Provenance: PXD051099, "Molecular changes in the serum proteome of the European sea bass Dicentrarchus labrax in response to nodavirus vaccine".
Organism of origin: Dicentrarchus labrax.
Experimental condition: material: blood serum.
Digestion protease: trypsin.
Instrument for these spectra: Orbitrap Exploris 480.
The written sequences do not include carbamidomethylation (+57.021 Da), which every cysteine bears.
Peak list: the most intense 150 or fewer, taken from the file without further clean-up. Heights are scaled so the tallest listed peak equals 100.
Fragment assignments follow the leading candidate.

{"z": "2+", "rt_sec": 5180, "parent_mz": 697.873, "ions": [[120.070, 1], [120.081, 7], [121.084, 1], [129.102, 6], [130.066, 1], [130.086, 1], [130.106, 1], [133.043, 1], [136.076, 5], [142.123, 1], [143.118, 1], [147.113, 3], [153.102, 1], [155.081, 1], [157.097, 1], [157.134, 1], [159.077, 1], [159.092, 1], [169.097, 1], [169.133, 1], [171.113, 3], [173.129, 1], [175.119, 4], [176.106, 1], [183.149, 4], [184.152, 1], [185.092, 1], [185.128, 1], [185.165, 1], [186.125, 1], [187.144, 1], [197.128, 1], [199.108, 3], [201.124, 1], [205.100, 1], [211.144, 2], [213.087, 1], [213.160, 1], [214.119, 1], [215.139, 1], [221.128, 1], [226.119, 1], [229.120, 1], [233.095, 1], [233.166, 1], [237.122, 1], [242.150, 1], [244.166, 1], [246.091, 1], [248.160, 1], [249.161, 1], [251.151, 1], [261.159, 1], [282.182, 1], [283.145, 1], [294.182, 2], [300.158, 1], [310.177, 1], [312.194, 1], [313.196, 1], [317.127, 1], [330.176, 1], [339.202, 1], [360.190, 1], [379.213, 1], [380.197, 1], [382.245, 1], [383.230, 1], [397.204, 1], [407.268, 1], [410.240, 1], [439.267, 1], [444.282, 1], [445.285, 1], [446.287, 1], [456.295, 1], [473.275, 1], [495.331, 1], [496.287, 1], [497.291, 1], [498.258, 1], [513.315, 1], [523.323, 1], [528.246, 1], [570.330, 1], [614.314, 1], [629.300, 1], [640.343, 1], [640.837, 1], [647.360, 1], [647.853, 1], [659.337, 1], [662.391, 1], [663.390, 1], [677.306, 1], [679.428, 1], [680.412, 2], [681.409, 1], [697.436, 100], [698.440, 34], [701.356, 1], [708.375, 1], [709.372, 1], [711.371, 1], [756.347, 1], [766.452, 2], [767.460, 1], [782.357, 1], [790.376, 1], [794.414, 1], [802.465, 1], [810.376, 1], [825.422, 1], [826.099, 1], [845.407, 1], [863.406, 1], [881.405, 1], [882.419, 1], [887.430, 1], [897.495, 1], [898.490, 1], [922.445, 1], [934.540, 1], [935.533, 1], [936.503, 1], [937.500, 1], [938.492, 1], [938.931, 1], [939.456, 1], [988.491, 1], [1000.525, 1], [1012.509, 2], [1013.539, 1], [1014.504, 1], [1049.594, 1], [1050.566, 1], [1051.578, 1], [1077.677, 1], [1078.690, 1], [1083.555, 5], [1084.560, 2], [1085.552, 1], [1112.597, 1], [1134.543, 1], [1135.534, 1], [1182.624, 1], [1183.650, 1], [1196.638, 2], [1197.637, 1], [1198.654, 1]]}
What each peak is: 147.113 y1 +K, 294.182 y2 +F, 407.268 y3 +L, 570.330 y4 +Y, 766.452 y6 +PV, 897.495 y7 +M, 1012.509 y8 +D, 1083.555 y9 +A, 1196.638 y10 +I, 647.360 y11²⁺ +P, 199.108 b2 +TP, 312.194 b3 +I, 383.230 b4 +A, 498.258 b5 +D, 629.300 b6 +M, 825.422 b8 +PV, 988.491 b9 +Y, 129.102 y1-H2O, 130.086 y1-NH3, 171.113 a2, 157.134 int. IA-CO, 169.133 int. PV-CO, 183.149 int. PI-CO, 185.128 int. IA, 197.128 int. PV, 211.144 int. PI, 233.166 int. LF-CO, 261.159 int. LF, 282.182 int. PIA, 300.158 int. IAD, 360.190 int. PVY, 473.275 int. PVYL, 528.246 int. PIADM, 120.081 imm F, 136.076 imm Y, 121.084 imm F+i, 130.106 y1-H2O+i, 184.152 int. PI-CO+i, 313.196 b3+i, 767.460 y6+i, 898.490 y7+i, 1084.560 y9+i, 1197.637 y10+i
Best match: TPIADMPVYLFK (99%)
Modified residues: none
Calculated mass: 1393.7316 Da
Bonds covered: 10 of 11
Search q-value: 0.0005
Observed mass: 1393.731 Da